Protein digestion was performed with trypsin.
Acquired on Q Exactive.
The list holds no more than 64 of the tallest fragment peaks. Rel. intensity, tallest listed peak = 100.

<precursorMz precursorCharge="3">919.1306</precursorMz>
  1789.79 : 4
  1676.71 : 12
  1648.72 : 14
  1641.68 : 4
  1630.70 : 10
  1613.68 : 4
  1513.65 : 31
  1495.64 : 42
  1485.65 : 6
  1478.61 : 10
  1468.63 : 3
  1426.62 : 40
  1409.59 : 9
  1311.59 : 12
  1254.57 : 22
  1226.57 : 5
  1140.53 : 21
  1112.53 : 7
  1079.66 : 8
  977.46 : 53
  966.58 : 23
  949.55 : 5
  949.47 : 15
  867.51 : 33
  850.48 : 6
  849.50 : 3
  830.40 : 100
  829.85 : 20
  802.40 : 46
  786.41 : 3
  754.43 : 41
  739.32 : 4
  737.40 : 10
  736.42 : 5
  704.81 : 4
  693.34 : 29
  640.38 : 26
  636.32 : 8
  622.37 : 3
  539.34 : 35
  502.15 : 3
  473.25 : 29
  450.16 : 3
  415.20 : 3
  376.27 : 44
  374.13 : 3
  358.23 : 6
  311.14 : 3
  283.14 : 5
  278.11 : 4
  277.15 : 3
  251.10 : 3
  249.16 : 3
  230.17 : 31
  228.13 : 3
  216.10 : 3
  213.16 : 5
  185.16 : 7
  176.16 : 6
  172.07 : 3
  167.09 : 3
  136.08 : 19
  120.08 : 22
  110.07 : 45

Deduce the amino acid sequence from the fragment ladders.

The precursor at m/z 919.1306, charge 3+, has a neutral mass of 2754.370 Da.

y-ion series, C-terminus onward, starting at 19.018 (water plus a proton):
y1 376.27: +357.25 = K(+229.16)
y2 539.34: +163.07 = Y
y3 640.38: +101.04 = T
y4 754.43: +114.05 = N
y5 867.51: +113.08 = L/I
y6 966.58: +99.07 = V
y7 1079.66: +113.08 = L/I
The last y ion falls 1675.72 short of MH+, which corresponds to an unresolved gap

b ladder (N-terminus first), start = proton (1.007):
b1 358.23: +357.22 = Q with the terminal +229.16
b2 473.25: +115.02 = D
b3 636.32: +163.07 = Y
b4 693.34: +57.02 = G
b5 830.40: +137.06 = H
b6 977.46: +147.06 = F
b7 1140.53: +163.07 = Y
b8 1254.57: +114.04 = N
b9 1311.59: +57.02 = G
b10 1426.62: +115.03 = D
b11 1513.65: +87.03 = S
b12 1676.71: +163.06 = Y
b13 1789.79: +113.08 = L/I

Result: (+229.16)-QDYGHFYNGDSYIVLNTYK(+229.16), 2754.370 Da (calculated). Note that the steps do not separate L from I.

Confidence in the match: 99%
Fragment assignments:
ion	m/z
immonium H	110.07
immonium F	120.08
immonium Y	136.08
NG internal	172.07
IV-CO internal	185.16
IV internal	213.16
NT internal	216.10
LN internal	228.13
tag ion	230.17
YI-CO internal	249.16
SY internal	251.10
YI internal	277.15
YN internal	278.11
FY-CO internal	283.14
FY internal	311.14
b(1)	358.23
NGDS internal	374.13
y(1)	376.27
YNGD internal	450.16
b(2)	473.25
y(2)	539.34
y(3)-H2O	622.37
b(3)	636.32
y(3)	640.38
b(4)	693.34
b(10)-H2O++	704.81
y(4)-H2O	736.42
y(4)-NH3	737.40
y(4)	754.43
a(5)	802.40
b(12)-H2O++	829.85
b(5)	830.40
y(5)-H2O	849.50
y(5)-NH3	850.48
y(5)	867.51
a(6)	949.47
y(6)-NH3	949.55
y(6)	966.58
b(6)	977.46
y(7)	1079.66
a(7)	1112.53
b(7)	1140.53
a(8)	1226.57
b(8)	1254.57
b(9)	1311.59
b(10)-NH3	1409.59
b(10)	1426.62
a(11)	1485.65
b(11)-H2O	1495.64
b(11)	1513.65
a(12)	1648.72
b(12)	1676.71
b(13)	1789.79